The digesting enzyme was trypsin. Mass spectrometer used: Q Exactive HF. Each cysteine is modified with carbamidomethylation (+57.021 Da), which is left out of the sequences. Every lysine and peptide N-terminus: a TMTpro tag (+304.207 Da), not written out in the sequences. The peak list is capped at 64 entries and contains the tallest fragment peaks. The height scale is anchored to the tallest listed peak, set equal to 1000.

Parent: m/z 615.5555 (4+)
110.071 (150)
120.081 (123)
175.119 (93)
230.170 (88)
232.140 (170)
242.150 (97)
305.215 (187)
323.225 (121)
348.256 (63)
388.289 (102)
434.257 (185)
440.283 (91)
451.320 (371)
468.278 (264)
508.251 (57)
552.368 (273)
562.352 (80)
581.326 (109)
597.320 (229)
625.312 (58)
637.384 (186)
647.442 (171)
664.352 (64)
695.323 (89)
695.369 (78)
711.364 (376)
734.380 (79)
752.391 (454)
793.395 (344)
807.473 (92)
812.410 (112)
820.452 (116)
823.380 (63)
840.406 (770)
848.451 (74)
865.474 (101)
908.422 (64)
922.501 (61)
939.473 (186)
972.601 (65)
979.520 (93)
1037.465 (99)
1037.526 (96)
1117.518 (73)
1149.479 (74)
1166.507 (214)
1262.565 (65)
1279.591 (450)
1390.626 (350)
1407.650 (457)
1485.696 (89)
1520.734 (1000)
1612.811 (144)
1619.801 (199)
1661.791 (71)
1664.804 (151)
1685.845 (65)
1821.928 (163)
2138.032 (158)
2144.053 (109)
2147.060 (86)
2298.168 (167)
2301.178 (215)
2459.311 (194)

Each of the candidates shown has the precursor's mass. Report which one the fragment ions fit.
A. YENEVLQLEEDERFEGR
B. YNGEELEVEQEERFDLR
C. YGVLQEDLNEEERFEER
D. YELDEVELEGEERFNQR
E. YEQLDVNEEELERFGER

Answer: A

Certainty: 99%
Labelled peaks: y1 175.119, y2 232.140, y4 508.251, y5 664.352, y6 793.395, y7 908.422, y8 1037.465, y9 1166.507, y10 1279.591, y11 1407.650, y12 1520.734, y13 1619.801, b1 468.278, b2 597.320, b3 711.364, b4 840.406, b5 939.473, y9-NH3 1149.479, y10-NH3 1262.565, y11-NH3 1390.626, y11-H2O²⁺ 695.323, b4-NH3 823.380, a1 440.283, a4 812.410, int LQ 242.150, immonium F 120.081, intact tag 305.215